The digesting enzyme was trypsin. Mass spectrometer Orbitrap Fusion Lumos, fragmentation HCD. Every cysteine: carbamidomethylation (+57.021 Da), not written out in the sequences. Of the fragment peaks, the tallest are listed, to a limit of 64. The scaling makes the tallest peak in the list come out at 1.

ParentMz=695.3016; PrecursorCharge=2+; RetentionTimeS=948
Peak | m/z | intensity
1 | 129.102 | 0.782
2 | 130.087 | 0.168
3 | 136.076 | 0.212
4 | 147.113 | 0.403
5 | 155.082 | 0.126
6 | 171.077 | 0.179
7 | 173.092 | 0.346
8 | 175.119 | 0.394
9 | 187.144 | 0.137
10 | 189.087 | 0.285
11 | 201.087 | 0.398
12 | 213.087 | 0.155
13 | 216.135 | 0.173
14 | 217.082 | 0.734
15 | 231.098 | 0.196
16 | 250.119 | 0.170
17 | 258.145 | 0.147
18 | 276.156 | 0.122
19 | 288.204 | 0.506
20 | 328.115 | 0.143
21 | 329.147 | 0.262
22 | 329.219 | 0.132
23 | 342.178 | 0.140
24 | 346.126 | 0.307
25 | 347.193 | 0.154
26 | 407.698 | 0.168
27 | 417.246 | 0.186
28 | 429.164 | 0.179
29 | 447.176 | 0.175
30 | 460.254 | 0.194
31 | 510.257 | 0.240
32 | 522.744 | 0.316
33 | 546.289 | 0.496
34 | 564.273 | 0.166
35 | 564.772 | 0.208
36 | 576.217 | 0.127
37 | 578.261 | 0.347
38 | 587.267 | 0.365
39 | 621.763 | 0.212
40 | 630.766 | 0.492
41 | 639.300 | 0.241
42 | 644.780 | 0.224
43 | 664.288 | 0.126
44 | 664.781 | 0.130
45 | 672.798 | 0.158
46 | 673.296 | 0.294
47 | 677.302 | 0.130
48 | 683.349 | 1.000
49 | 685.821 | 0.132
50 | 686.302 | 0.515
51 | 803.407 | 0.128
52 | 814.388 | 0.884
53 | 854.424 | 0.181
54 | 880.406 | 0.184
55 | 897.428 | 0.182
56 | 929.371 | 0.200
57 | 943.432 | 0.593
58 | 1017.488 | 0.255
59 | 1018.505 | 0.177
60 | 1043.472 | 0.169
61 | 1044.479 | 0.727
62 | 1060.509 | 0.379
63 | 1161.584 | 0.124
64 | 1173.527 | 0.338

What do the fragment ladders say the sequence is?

Taking the precursor at m/z 695.3016 with its charge of 2+, we get a neutral mass of 1388.589 Da.

y ladder, starting at 19.018 for water plus a proton, read from the C-terminus:
y1 175.119: +156.101 = R
y2 288.204: +113.085 = L/I
y3 417.246: +129.042 = E
y4 546.289: +129.043 = E
y5 683.349: +137.060 = H
y6 814.388: +131.039 = M
y7 943.432: +129.044 = E
y8 1044.479: +101.047 = T
y9 1173.527: +129.048 = E
Last y ion to whole peptide (MH+): 216.07 = a gap consistent with D + T, or E + S

b ladder (N-terminus first), start = proton (1.007):
b2 217.082: +216.075 = a gap consistent with D + T, or E + S
b3 346.126: +129.044 = E
b4 447.176: +101.050 = T
b5 576.217: +129.041 = E

So far the sequence reads [216.075]ETEMHEELR, with masses in place of the unread parts. Each L may be isoleucine.

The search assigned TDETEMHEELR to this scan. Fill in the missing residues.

Gap 216.075 -> TD (216.075)
Whole peptide: calculated 1388.588 Da, measured 1388.589.

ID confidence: 99%
Peak annotations:
m/z 175.119: y1
m/z 288.204: y2
m/z 417.246: y3
m/z 546.289: y4
m/z 683.349: y5
m/z 342.178: y5++
m/z 814.388: y6
m/z 407.698: y6++
m/z 943.432: y7
m/z 1044.479: y8
m/z 522.744: y8++
m/z 1173.527: y9
m/z 587.267: y9++
m/z 644.780: y10++
m/z 217.082: b2
m/z 346.126: b3
m/z 447.176: b4
m/z 576.217: b5
m/z 578.261: y9-H2O++
m/z 328.115: b3-H2O
m/z 429.164: b4-H2O
m/z 189.087: a2
m/z 686.302: parent-H2O++
m/z 213.087: int ET-H2O
m/z 231.098: int ET